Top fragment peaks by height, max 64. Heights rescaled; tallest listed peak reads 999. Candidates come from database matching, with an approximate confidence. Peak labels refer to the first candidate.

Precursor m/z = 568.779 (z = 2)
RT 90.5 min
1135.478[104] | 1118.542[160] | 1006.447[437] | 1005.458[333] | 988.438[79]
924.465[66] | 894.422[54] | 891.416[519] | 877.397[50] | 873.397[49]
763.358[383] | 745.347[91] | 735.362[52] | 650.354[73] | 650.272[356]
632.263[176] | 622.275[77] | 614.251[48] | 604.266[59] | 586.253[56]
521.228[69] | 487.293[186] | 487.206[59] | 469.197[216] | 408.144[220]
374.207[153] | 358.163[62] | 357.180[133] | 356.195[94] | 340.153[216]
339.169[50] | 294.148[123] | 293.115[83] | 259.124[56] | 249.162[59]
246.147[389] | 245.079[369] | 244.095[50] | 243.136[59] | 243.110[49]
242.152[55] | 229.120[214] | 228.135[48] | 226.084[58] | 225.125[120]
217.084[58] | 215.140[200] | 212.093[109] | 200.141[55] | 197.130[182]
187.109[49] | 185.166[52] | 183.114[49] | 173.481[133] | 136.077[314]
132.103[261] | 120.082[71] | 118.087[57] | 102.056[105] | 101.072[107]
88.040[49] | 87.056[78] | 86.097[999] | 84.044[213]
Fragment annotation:
- 84.04: immonium E-H2O
- 86.10: immonium L/I
- 87.06: immonium N
- 88.04: immonium D
- 101.07: immonium Q
- 102.06: a1
- 132.10: y1
- 136.08: immonium Y
- 215.14: a2
- 217.08: internal DE-CO
- 225.13: b2-H2O
- 228.14: y2-H2O
- 229.12: y2-NH3
- 242.15: internal LQ
- 243.11: internal QN
- 243.14: b2
- 245.08: internal DE
- 246.15: y2
- 293.12: internal EY
- 340.15: b3-H2O
- 356.20: y3-H2O
- 357.18: y3-NH3
- 358.16: b3
- 374.21: y3
- 408.14: internal DEY
- 469.20: b4-H2O
- 487.21: b4
- 487.29: y4
- 521.23: internal LDEY
- 622.28: a5
- 632.26: b5-H2O
- 650.27: b5
- 650.35: y5
- 735.36: a6
- 745.35: b6-H2O
- 763.36: b6
- 873.40: b7-H2O
- 877.40: y7-NH3
- 891.42: b7
- 894.42: y7
- 988.44: b8-NH3
- 1005.46: b8
Peptide: ELDEYLQNL (confident, 99%)
Modified residues: none | Elemental formula: C50H77N11O19 | Calculated monoisotopic mass: 1135.5397 Da | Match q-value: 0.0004 | Protein: Cytoplasmic dynein 2 heavy chain 1 (DYNC2H1, Q8NCM8) | Location: 1334-1342 | Species: Homo sapiens

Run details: organism=Homo sapiens. Sample details: run type: fraction series; strain: SK-N-MC expressing HLA-A*02:01; material: cells; health: Ewing sarcoma; treatment: untreated; extract: HLA class I peptides (bb7.2 immunoprecipitation); fraction: 6. Undigested sample; no protease applied. Analysis was carried out on Orbitrap Fusion.